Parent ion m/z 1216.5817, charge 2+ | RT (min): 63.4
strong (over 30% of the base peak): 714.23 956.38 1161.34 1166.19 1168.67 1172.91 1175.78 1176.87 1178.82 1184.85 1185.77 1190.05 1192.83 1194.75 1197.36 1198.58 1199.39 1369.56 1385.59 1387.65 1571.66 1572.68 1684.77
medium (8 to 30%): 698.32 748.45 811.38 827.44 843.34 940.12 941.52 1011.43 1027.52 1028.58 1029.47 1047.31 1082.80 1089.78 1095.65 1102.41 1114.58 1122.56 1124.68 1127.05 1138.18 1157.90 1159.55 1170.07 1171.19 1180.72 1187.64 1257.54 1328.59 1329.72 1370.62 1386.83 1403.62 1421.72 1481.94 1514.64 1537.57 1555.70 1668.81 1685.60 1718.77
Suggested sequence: M[Oxidation]TVSTLVLGEGATEAEISM[Dioxidation]TSTR (very low, 35%)
Neutral mass: 2431.149 Da
Fragment annotation: y6 714.23; b7 748.45; y7 827.44; y16 2+ or b8-H2O 843.34; y8 956.38; y9 1027.52; y9 isotope 1028.58; y11 1257.54; y12 1328.59; y12 isotope 1329.72; y13 1385.59; b14-H2O 1387.65; y14 1514.64; y15 1571.66; y15 isotope 1572.68; y16 1684.77; y16 isotope 1685.60; b17 1718.77

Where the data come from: Tissue enzymatic digestion, serial (ultra)centrifugation, iodixanol density-gradient EV isolation; peptides on Easy-nLC1000 with C18 trap and EASY-Spray column, 90 min gradient, Orbitrap Fusion Lumos, CID ion-trap MS/MS, iodixanol mass excluded. Experimental condition: organism: Homo sapiens; material: carotid artery tissue extracellular vesicles. enzyme=trypsin. The instrument in this experiment was Orbitrap Fusion Lumos; ions were fragmented by CID. Expect fragment mass errors of up to 0.5 m/z.